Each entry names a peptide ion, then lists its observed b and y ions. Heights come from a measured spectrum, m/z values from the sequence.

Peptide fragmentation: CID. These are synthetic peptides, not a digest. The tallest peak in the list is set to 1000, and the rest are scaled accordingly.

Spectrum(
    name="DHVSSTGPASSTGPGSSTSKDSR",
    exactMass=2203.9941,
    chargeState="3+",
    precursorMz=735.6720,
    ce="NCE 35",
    mz_values=[927.427, 761.361, 713.316, 840.395, 633.800, 590.284, 883.911, 262.151, 914.919, 669.800, 627.273, 352.162, 511.249, 253.093, 253.140, 1127.496, 1021.491, 1015.948, 693.353, 939.417, 781.348, 1026.449, 526.226, 867.417, 564.252, 470.212, 505.273, 1281.571, 684.295, 850.872, 439.194, 1078.512, 539.760, 434.212],
    intensity_values=[1000, 109, 101, 97, 78, 77, 69, 57, 52, 48, 48, 48, 44, 42, 42, 35, 33, 33, 31, 31, 20, 18, 15, 14, 13, 12, 12, 12, 11, 10, 10, 10, 9, 8],
    ion=["y20 2+", "y16 2+", "b16 2+", "y18 2+", "y13 2+", "y12 2+", "y19 2+", "y2", "b20 2+", "b15 2+", "b6", "b3", "y10 2+", "b2", "y4 2+", "b12", "y10", "b22 2+", "y6", "b10", "b8", "b11", "b5", "y8", "b12 2+", "b10 2+", "y4", "b14", "b7", "b19 2+", "b4", "y11", "y11 2+", "y8 2+"]
)

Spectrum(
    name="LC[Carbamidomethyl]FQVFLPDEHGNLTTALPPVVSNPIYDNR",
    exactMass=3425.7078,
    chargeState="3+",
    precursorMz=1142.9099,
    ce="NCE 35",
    mz_values=[1370.706, 685.857, 1029.012, 1260.130, 1021.039, 1077.532, 1077.538, 978.464, 908.470, 777.389, 1273.654, 1483.790, 891.432, 779.361, 795.386, 742.399, 1176.601, 648.317, 1569.784, 886.427, 1943.932, 1089.569, 567.252, 637.330, 1120.550, 1126.064, 835.903, 1670.800, 1626.805, 549.249, 1211.604, 1655.875, 1554.828, 680.336, 1443.673, 1657.319, 878.965, 828.441, 1557.715, 1430.739, 1771.847, 404.189, 1249.592, 446.220, 421.190, 1386.651, 539.270, 992.529, 389.198, 722.340, 1872.895, 1870.007],
    intensity_values=[1000, 965, 726, 315, 151, 146, 146, 114, 105, 98, 97, 56, 54, 45, 42, 40, 37, 33, 26, 23, 20, 19, 17, 16, 16, 13, 13, 13, 12, 10, 10, 9, 9, 8, 8, 7, 7, 7, 7, 7, 6, 5, 5, 3, 3, 3, 3, 3, 2, 2, 1, 1],
    ion=["y12", "y12 2+", "b18 2+", "y23 2+", "y19 2+", "y9", "b19 2+", "y8", "b7", "y6", "y11", "y13", "y7", "b13 2+", "b6", "y13 2+", "y10", "b5", "b28 2+", "b15 2+", "b17", "y20 2+", "y4", "y11 2+", "b9", "b20 2+", "b14 2+", "b14", "b29 2+", "b4", "y22 2+", "y15", "y14", "y5", "b12", "y29 2+", "y16 2+", "y15 2+", "b13", "b26 2+", "b15", "y3", "b10", "y7 2+", "b3", "b11", "y9 2+", "y18 2+", "y6 2+", "b12 2+", "b16", "y17"]
)

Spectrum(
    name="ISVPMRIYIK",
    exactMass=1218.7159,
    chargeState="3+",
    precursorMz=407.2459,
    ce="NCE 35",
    mz_values=[510.307, 553.823, 460.773, 201.123, 399.239, 147.113, 300.192, 920.539, 537.312, 960.534, 480.770, 536.344, 342.697, 260.197, 684.386, 528.285, 397.245, 346.726, 423.260, 797.470, 212.134, 823.486, 412.247, 692.445],
    intensity_values=[1000, 919, 688, 124, 14, 10, 8, 7, 6, 6, 5, 5, 4, 3, 3, 3, 2, 2, 2, 1, 1, 1, 1, 1],
    ion=["y8 2+", "y9 2+", "y7 2+", "b2", "b7 2+", "y1", "b3", "y7", "b9 2+", "b8", "b8 2+", "y4", "b6 2+", "y2", "b6", "b5", "b4", "y5 2+", "y3", "b7", "y3 2+", "y6", "y6 2+", "y5"]
)

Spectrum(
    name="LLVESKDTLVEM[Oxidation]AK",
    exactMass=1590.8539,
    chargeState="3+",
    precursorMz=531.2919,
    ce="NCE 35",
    mz_values=[683.350, 593.296, 227.175, 633.816, 494.228, 739.892, 500.290, 569.295, 886.488, 297.152, 549.824, 443.748, 326.244, 999.572, 706.380, 455.286, 353.694, 542.318, 365.185, 404.218, 785.440, 614.345, 723.381, 922.455, 670.413, 687.863, 807.428, 461.731, 393.224, 525.779, 218.150, 335.710, 183.096, 247.618, 1098.641, 1137.582, 1050.550, 1266.625, 1227.683],
    intensity_values=[1000, 133, 107, 94, 77, 52, 46, 33, 28, 28, 27, 25, 22, 21, 16, 14, 13, 8, 7, 6, 5, 5, 5, 4, 4, 4, 3, 3, 2, 1, 1, 1, 1, 1, 1, 1, 1, 1, 1],
    ion=["y12 2+", "y5", "b2", "y11 2+", "y4", "y13 2+", "b9 2+", "y10 2+", "b8", "y5 2+", "b10 2+", "b8 2+", "b3", "b9", "y6", "b4", "y6 2+", "b5", "y3", "y7 2+", "b7", "b11 2+", "b13 2+", "y8", "b6", "b12 2+", "y7", "y8 2+", "b7 2+", "y9 2+", "y2", "b6 2+", "y3 2+", "y4 2+", "b10", "y10", "y9", "y11", "b11"]
)

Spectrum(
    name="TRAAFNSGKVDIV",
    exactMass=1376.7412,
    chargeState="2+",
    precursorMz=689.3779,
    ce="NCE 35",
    mz_values=[630.838, 574.296, 516.783, 933.490, 805.395, 661.342, 547.299, 748.374, 400.230, 1032.558, 467.249, 573.361, 1147.585, 258.156, 1120.600, 525.285, 717.414, 831.457, 231.170, 329.193, 978.525, 445.266, 638.854, 1049.563, 416.232, 489.766, 403.201, 346.197, 359.211, 331.174, 1260.670],
    intensity_values=[1000, 746, 425, 208, 206, 195, 166, 130, 85, 64, 47, 45, 35, 33, 23, 20, 18, 17, 16, 16, 15, 14, 7, 6, 3, 3, 2, 2, 1, 1, 1],
    ion=["b12 2+", "b11 2+", "b10 2+", "b9", "b8", "b6", "b5", "b7", "b4", "b10", "b9 2+", "y5", "b11", "b2", "y11", "y10 2+", "y7", "y8", "y2", "b3", "y9", "y4", "y12 2+", "y10", "y8 2+", "y9 2+", "b8 2+", "y3", "y7 2+", "b6 2+", "b12"]
)

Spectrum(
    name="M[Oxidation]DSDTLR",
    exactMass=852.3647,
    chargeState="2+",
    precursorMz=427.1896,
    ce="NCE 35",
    mz_values=[591.310, 263.070, 175.119, 504.278, 389.251, 706.337, 350.102, 288.203, 465.129, 353.672, 679.260, 566.176, 296.158],
    intensity_values=[1000, 565, 409, 397, 394, 312, 300, 201, 159, 129, 52, 51, 34],
    ion=["y5", "b2", "y1", "y4", "y3", "y6", "b3", "y2", "b4", "y6 2+", "b6", "b5", "y5 2+"]
)

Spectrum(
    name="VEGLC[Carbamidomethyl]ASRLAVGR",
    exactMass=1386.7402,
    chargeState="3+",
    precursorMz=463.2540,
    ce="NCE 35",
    mz_values=[580.322, 644.843, 415.254, 529.277, 495.269, 229.118, 331.209, 437.216, 551.811, 399.224, 402.246, 175.119, 286.140, 515.330, 829.500, 379.735, 630.292, 336.219, 671.431, 607.322, 493.758, 559.254, 578.811, 758.463, 258.169, 717.324, 166.108, 232.140, 873.425, 1057.546, 989.531],
    intensity_values=[1000, 180, 123, 122, 116, 104, 44, 31, 29, 27, 26, 25, 19, 18, 17, 17, 15, 14, 12, 11, 10, 8, 7, 6, 5, 4, 3, 3, 1, 1, 1],
    ion=["y11 2+", "y12 2+", "y8 2+", "b10 2+", "y9 2+", "b2", "y3", "b8 2+", "y10 2+", "b4", "y4", "y1", "b3", "y5", "y8", "y7 2+", "b6", "y6 2+", "y6", "b12 2+", "b9 2+", "b5", "b11 2+", "y7", "y5 2+", "b7", "y3 2+", "y2", "b8", "b10", "y9"]
)

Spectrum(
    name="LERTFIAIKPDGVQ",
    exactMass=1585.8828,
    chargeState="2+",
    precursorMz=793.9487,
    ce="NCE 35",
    mz_values=[1072.651, 944.556, 642.869, 643.341, 515.246, 760.435, 831.472, 672.885, 720.914, 827.462, 647.351, 756.425, 1284.731, 1440.821, 1188.662, 940.546, 585.356, 399.235, 500.283, 737.407, 671.380, 1087.615, 472.782, 303.166, 536.829, 1341.753, 418.193, 1344.763, 470.777, 246.145, 416.240, 1169.704, 544.311, 414.235, 243.134],
    intensity_values=[1000, 861, 734, 734, 421, 246, 223, 124, 119, 100, 53, 53, 45, 37, 32, 28, 28, 25, 13, 12, 12, 11, 10, 10, 9, 9, 8, 6, 3, 2, 2, 2, 1, 1, 1],
    ion=["b9", "b8", "b11 2+", "y6", "y5", "b6", "b7", "y12 2+", "b13 2+", "y8", "b5", "y7", "b11", "b13", "y11", "y9", "b10 2+", "b3", "b4", "y13 2+", "b12 2+", "y10", "b8 2+", "y3", "b9 2+", "b12", "y4", "y12", "y9 2+", "y2", "b7 2+", "b10", "y10 2+", "y8 2+", "b2"]
)

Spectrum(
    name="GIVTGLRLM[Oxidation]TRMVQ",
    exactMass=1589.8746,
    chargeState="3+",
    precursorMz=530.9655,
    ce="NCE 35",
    mz_values=[710.892, 661.358, 610.834, 722.910, 582.323, 371.229, 270.181, 171.113, 673.376, 428.250, 479.281, 607.856, 447.730, 634.334, 541.334, 349.221, 894.454, 525.781, 767.434, 391.188, 377.185, 405.763, 781.370, 246.145, 267.147, 533.286, 810.520, 957.555, 1050.555, 1220.660],
    intensity_values=[1000, 742, 273, 130, 94, 72, 67, 46, 28, 25, 24, 17, 15, 10, 9, 8, 8, 8, 8, 5, 5, 4, 4, 3, 2, 2, 2, 1, 1, 1],
    ion=["y12 2+", "y11 2+", "y10 2+", "b13 2+", "y9 2+", "b4", "b3", "b2", "b12 2+", "b5", "b9 2+", "b11 2+", "y7 2+", "y5", "b6", "b7 2+", "y7", "y8 2+", "y13 2+", "y6 2+", "y3", "b8 2+", "y6", "y2", "y4 2+", "y4", "b8", "b9", "y8", "y10"]
)

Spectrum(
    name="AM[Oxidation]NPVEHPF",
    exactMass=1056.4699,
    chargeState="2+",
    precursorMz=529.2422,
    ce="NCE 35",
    mz_values=[839.405, 725.362, 333.123, 219.080, 400.198, 263.139, 795.345, 658.286, 446.703, 493.724, 420.206, 166.086, 628.309, 398.176, 430.175, 892.398, 363.184, 265.124, 986.440],
    intensity_values=[1000, 765, 301, 291, 177, 145, 122, 121, 114, 96, 79, 61, 47, 21, 17, 15, 9, 5, 2],
    ion=["y7", "y6", "b3", "b2", "y3", "y2", "b7", "b6", "b8 2+", "y8 2+", "y7 2+", "y1", "y5", "b7 2+", "b4", "b8", "y6 2+", "y4 2+", "y8"]
)